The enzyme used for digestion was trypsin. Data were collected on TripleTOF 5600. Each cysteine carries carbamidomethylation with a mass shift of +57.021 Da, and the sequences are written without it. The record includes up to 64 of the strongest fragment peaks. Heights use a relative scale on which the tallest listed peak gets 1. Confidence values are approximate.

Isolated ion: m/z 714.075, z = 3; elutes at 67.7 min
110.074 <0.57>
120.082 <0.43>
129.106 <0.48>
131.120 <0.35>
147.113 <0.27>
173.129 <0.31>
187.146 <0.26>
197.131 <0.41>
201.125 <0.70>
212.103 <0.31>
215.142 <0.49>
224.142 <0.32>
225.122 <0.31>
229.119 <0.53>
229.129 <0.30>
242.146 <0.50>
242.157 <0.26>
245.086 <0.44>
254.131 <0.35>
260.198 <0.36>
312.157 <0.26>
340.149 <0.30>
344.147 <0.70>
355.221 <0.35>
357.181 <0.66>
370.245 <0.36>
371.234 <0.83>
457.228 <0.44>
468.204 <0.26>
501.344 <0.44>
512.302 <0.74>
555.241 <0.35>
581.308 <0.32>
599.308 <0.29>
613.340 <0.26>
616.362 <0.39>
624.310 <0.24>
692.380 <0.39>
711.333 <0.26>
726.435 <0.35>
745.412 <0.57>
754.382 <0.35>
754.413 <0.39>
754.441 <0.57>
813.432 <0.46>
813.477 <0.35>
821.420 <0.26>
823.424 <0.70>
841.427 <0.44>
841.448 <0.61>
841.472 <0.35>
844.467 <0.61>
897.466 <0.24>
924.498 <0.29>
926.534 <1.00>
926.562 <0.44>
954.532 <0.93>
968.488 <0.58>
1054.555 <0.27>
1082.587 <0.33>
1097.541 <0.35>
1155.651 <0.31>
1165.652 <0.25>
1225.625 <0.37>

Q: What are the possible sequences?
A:
1) LQNRLESLQTLVEDLQLK - almost certain, 99%

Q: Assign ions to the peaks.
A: 926.534 = a8, 954.532 = b8, 371.234 = y3-NH3, 512.302 = b4, 844.467 = y7, 841.448 = b7, 745.412 = y6, 242.146 = b2, 457.228 = int. LVED, 501.344 = y4, 754.413 = b6, 616.362 = y5, 260.198 = y2, 370.245 = y3-H2O, 1082.587 = b9, 224.142 = b2-H2O, 225.122 = b2-NH3, 147.113 = y1, 1165.652 = b10-H2O

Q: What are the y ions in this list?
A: y1, y2, y4, y5, y6 and y7.

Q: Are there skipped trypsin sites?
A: No cut occurred after R4, so the count is 1.